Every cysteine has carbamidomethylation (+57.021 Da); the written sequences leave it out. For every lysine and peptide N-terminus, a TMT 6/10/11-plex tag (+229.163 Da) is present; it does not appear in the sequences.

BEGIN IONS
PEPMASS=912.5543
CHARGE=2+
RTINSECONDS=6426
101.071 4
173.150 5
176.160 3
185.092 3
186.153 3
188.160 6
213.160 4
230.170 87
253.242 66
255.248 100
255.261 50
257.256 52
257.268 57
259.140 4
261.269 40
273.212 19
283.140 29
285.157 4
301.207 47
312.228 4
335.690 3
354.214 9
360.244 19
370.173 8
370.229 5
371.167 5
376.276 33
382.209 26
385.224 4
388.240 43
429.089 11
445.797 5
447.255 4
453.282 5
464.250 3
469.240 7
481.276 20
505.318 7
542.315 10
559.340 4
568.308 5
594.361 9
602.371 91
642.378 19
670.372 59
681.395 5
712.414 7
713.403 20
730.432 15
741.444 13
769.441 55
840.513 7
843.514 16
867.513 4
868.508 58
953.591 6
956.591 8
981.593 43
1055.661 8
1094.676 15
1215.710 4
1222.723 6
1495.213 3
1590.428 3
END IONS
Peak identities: 101.071 = imm Q, 185.092 = int(SP), 213.160 = int(VI), 230.170 = cleaved tag, 273.212 = a1, 283.140 = int(PGQ), 285.157 = int(GQV), 301.207 = b1, 312.228 = int(VVI), 360.244 = a2, 370.173 = int(SPGQ), 370.229 = b2-H2O, 376.276 = y1, 382.209 = int(PGQV), 388.240 = b2, 481.276 = int(PGQVV), 505.318 = y2, 542.315 = b4, 594.361 = int(PGQVVI), 602.371 = y3, 642.378 = a5, 670.372 = b5, 712.414 = y4-H2O, 713.403 = y4-NH3, 730.432 = y4, 741.444 = a6, 769.441 = b6, 840.513 = a7, 843.514 = y5, 868.508 = b7, 953.591 = a8, 956.591 = y6, 981.593 = b8, 1055.661 = y7, 1094.676 = b9
First choice: ASPGQVVIIQPEK
Probability correct: 0.99
PTMs: only the fixed ones; Elemental formula: C77[13C]8H144N18[15N]2O23; Error: +1.0 ppm; Explained intensity: 63%; Bonds covered: 11 of 12; Protein match: Protein disulfide-isomerase A4 (A0A3Q2CL01); Observed mass: 1823.094 Da

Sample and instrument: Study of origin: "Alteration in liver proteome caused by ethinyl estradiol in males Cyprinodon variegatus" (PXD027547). The sample was prepared from Cyprinodon variegatus. Sample conditions: run type: fraction series; material: liver; sex: male; TMT mix: 5 ethinyl estradiol 100 ng/L pools and 5 solvent control (DMSO) pools; time: 7 days exposure. The enzyme used for digestion was trypsin. For these measurements the instrument was LTQ Orbitrap Elite.